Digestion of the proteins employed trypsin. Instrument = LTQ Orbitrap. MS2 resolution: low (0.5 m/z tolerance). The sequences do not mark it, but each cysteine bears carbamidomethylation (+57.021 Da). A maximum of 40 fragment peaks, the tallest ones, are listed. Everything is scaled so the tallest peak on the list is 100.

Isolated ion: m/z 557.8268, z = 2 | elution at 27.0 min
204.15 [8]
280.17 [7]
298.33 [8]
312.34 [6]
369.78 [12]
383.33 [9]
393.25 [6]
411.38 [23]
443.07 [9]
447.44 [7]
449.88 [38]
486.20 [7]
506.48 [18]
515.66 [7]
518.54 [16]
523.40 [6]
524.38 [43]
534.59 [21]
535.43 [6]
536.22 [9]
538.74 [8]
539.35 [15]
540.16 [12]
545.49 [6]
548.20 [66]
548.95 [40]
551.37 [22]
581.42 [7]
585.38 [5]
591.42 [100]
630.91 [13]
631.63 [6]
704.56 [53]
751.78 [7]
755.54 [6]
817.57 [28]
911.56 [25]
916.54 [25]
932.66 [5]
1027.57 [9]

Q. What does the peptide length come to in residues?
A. A total of 12 residues.

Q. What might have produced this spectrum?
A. PTVLIGSSGVGK (0.99)

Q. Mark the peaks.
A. 204.15 y2; 280.17 b3-H2O; 298.33 b3; 383.33 a4; 393.25 b4-H2O; 411.38 b4; 447.44 y5; 449.88 y10-H2O++; 506.48 b5-H2O; 524.38 b5; 534.59 y6; 535.43 y6 M+1; 548.95 p-H2O++; 581.42 b6; 591.42 y7; 704.56 y8; 755.54 b8; 817.57 y9; 911.56 b10; 916.54 y10

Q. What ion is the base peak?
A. The m/z 591.42 peak is y7, meaning the last 7 residues (GSSGVGK), charge 1+.

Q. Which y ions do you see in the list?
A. y2, y5, y6, y7, y8, y9 and y10.

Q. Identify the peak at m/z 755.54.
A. The signal at m/z 755.54 is annotated b8: the first 8 residues (PTVLIGSS), charge 1+.

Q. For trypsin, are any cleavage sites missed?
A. None present.